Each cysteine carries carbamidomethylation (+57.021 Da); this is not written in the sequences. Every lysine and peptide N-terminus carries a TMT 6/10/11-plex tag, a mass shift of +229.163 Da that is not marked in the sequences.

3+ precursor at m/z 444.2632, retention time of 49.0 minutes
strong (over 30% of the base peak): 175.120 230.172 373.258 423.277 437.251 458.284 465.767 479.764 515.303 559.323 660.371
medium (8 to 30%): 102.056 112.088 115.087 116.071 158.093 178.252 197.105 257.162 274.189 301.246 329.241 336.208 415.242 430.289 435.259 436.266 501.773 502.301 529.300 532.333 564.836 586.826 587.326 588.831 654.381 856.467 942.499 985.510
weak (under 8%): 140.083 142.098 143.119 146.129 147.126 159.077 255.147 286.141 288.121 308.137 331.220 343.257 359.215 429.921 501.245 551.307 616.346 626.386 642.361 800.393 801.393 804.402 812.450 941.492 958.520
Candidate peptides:
1. VEGRTGEVVR, 99%
Mods: only the fixed ones
Calculated monoisotopic mass: 1329.7568 Da
Share of listed intensity explained: 67%
Backbone bonds with an ion: 9 of 9
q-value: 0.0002
Protein: Electron transfer flavoprotein alpha/beta-subunit (Dhaf_2775, B8FX80)
Protein positions: 264-273
Taxon: Desulfitobacterium hafniense
Fragment assignments: 175.12 [y1], 274.19 [y2], 373.26 [y3], 502.30 [y4], 559.32 [y5], 660.37 [y6], 437.25 [y8^2], 501.77 [y9^2], 329.24 [b1], 458.28 [b2], 515.30 [b3], 336.21 [b4^2], 415.24 [b6^2], 958.52 [b7], 479.76 [b7^2], 529.30 [b8^2], 158.09 [y1-NH3], 257.16 [y2-NH3], 642.36 [y6-H2O], 856.47 [y8-NH3], 985.51 [y9-NH3], 654.38 [b4-NH3], 812.45 [b6-NH3], 941.49 [b7-NH3], 301.25 [a1], 430.29 [a2], 159.08 [internal TG], 286.14 [internal GEV], 288.12 [internal TGE], 102.06 [imm E], 112.09 [imm R-NH3], 230.17 [whole tag]

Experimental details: The sample was sourced from Desulfitobacterium hafniense DCB-2. Sample details: strain: DCB-2; material: cells; extract: OFF-Gel peptide fraction; fraction: 07. The protein sample was treated with trypsin for digestion. Data were collected with HCD fragmentation on Orbitrap Fusion Lumos.